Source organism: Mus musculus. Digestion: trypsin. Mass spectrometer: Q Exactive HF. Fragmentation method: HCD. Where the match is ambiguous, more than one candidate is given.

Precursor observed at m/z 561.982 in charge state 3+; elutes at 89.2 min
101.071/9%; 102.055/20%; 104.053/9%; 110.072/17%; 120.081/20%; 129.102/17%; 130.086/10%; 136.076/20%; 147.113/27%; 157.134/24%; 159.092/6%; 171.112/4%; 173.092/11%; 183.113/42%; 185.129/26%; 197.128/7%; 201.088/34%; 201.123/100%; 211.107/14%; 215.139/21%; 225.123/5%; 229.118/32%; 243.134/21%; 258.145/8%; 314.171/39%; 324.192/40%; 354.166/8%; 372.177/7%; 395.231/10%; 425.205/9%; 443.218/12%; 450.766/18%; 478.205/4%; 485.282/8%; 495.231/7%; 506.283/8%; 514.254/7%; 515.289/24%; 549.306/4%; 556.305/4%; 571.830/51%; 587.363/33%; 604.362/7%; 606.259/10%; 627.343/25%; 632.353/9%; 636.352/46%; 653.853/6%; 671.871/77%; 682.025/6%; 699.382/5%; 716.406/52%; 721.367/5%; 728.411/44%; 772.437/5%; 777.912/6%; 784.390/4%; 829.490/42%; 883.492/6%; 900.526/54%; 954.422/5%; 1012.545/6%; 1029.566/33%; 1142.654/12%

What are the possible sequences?
* EVLAELEALEGRVQK (almost certain, 99%)

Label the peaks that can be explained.
101.07: imm Q, 102.06: a1, 129.10: y1-H2O, 130.09: y1-NH3, 147.11: y1, 157.13: int LA-CO, 173.09: int AE-CO, 185.13: int LA, 201.09: int AE, 201.12: a2, 211.11: b2-H2O, 215.14: int EL-CO, 225.12: int EL-H2O, 229.12: b2, 243.13: int EL, 258.15: y2-NH3, 314.17: int LAE, 324.19: b3-H2O, 354.17: int ELE-H2O, 372.18: int ELE, 395.23: b4-H2O, 450.77: y8++, 506.28: y9-H2O++, 515.29: y9++, 556.31: precursor-NH3+++, 571.83: y10++, 587.36: y5, 627.34: y11-H2O++, 636.35: y11++, 671.87: y12++, 699.38: y6-NH3, 716.41: y6, 728.41: y13++, 829.49: y7, 883.49: y8-NH3, 900.53: y8, 1012.55: y9-NH3, 1029.57: y9, 1142.65: y10

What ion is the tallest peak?
m/z: 201.123 | Ion: a2 | Description: the first 2 residues (EV), charge 1+, minus CO

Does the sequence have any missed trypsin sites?
1, on the C-terminal side of R12.